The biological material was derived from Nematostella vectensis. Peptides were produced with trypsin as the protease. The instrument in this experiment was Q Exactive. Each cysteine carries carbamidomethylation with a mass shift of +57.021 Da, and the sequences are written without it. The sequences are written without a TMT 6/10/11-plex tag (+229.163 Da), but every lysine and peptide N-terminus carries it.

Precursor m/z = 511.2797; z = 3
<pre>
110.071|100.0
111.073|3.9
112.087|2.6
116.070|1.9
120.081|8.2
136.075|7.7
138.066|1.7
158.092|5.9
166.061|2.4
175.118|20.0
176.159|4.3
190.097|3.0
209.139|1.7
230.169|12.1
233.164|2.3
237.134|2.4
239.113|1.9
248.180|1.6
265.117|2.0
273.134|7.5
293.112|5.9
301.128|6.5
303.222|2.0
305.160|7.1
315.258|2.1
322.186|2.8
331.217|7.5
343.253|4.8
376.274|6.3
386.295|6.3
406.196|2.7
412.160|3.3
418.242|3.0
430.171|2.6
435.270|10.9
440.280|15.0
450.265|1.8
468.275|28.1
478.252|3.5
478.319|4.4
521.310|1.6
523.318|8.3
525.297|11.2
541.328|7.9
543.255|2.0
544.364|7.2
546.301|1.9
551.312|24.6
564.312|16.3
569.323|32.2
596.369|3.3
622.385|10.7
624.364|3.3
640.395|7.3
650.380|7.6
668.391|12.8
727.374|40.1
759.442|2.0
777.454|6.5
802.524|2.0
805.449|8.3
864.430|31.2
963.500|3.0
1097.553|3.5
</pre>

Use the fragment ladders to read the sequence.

For precursor m/z 511.2797 and charge 3+: neutral mass 1530.817 Da.

Reading from the C-terminal end, the y series starts at water plus a proton (19.018):
y1 175.118: +156.100 = R
y2 322.186: +147.068 = F
y3 435.270: +113.084 = L/I
y4 564.312: +129.042 = E
y5 727.374: +163.062 = Y
y6 864.430: +137.056 = H
y7 963.500: +99.070 = V
Intact peptide (MH+) less the final y ion: 568.32 = a gap of unknown composition

The b ions, taken from the N-terminus, build up from a proton (1.007):
b1 331.217: +330.210 = T with the terminal +229.16
b2 468.275: +137.058 = H
b3 569.323: +101.048 = T
b4 668.391: +99.068 = V
b5 805.449: +137.058 = H
b7 1097.553: +292.104 = tentatively E + Y, order unknown
Gap between the last b ion and the whole peptide (MH+, less water): 416.26 = a gap of unknown composition

We match the spectrum to THTVHYELFR, calculated mass 1530.815 Da. The masses do not tell L from I, so that choice is not read from the ladders.

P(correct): 0.99
Fragment annotation: 175.12 y1; 322.19 y2; 435.27 y3; 564.31 y4; 727.37 y5; 864.43 y6; 963.50 y7; 331.22 b1; 468.28 b2; 569.32 b3; 668.39 b4; 805.45 b5; 1097.55 b7; 158.09 y1-NH3; 305.16 y2-NH3; 418.24 y3-NH3; 546.30 y4-H2O; 450.27 b2-H2O; 551.31 b3-H2O; 650.38 b4-H2O; 303.22 a1; 440.28 a2; 541.33 a3; 640.40 a4; 777.45 a5; 209.14 int. VH-CO; 237.13 int. VH; 239.11 int. HT; 265.12 int. YE-CO; 273.13 int. HY-CO; 293.11 int. YE; 301.13 int. HY; 406.20 int. YEL; 412.16 int. HYE-H2O; 430.17 int. HYE; 543.26 int. HYEL; 110.07 imm H; 112.09 imm R-NH3; 120.08 imm F; 136.08 imm Y; 230.17 tag ion; 111.07 imm H isotope